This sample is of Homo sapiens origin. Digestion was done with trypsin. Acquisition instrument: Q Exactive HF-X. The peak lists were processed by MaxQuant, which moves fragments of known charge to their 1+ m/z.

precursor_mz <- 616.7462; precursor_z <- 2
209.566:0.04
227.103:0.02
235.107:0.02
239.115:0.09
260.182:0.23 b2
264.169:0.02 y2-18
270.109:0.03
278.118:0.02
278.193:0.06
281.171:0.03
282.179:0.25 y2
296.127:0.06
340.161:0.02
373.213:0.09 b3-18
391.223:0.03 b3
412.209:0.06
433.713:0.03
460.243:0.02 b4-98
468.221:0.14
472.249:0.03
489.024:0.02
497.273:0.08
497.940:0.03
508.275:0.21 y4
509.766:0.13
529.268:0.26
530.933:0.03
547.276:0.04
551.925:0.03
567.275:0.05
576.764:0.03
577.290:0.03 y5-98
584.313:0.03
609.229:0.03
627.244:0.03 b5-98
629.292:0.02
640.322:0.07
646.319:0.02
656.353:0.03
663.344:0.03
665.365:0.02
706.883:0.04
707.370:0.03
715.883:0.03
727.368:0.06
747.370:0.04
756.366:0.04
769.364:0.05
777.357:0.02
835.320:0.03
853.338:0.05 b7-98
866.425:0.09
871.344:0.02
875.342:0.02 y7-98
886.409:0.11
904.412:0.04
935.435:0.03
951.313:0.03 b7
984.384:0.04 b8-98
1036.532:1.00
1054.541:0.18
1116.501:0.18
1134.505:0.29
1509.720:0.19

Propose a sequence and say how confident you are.
#1 R(+6.02)PMS(+79.97)S(+79.97)PEMK(+4.03): 0.99